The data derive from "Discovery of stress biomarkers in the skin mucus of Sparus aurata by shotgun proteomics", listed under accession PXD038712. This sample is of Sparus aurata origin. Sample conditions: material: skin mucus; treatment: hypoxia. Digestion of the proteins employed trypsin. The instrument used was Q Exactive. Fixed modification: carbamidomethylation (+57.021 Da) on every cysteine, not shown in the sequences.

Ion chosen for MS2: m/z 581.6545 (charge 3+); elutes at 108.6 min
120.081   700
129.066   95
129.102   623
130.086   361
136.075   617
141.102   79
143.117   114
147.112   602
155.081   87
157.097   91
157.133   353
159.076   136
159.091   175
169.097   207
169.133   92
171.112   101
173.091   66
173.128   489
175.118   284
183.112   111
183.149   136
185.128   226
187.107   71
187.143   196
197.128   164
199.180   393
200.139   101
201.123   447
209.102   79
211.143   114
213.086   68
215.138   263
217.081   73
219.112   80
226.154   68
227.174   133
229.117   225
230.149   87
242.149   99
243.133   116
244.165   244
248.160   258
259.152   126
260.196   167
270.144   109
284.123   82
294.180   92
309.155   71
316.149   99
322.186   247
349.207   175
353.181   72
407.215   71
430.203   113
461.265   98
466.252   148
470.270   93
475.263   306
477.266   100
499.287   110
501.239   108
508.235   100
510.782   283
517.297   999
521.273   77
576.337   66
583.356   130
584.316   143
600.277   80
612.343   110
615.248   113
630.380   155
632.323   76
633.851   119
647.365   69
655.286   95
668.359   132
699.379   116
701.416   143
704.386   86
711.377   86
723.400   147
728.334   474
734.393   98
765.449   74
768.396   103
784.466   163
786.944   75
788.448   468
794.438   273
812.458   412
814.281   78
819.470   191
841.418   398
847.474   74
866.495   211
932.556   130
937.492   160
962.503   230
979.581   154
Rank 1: LRNLDSLHAFVSAATK
Conf.: 0.98
Alternatives: none
Modified residues: none; Formula: C77H127N23O23; Monoisotopic mass: 1741.9475 Da; Mass error: -3.4 ppm; Explained intensity: 30%; Protein match: Plectin b (LOC115567390, A0A671WSJ2); Protein positions: 647-662; Organism: Sparus aurata; Order taken from the database: L1-D5, S12-A14
Peak labels: 120.081 imm(F), 129.102 y1-H2O+, 130.086 y1-NH3+, 147.112 y1+, 187.107 y4-NH3++, 230.149 y2-H2O+, 248.160 y2+, 322.186 int LHA, 466.252 y9++, 475.263 b8++, 477.266 y5+, 510.782 b9++, 576.337 y6+, 584.316 b10++, 612.343 b5+, 633.851 b11++, 668.359 b12-H2O++, 699.379 b6+, 723.400 y7+, 784.466 a7+, 794.438 y8+, 812.458 b7+
Further peaks fit a co-eluting peptide: LSDHFQLLSALPATTK (3+), giving 201.123 b2+, 316.149 b3+, 349.207 y3+, 517.297 y5+, 600.277 b5+, 630.380 y6+, 701.416 y7+, 728.334 b6+, 788.448 y8+, 841.418 b7+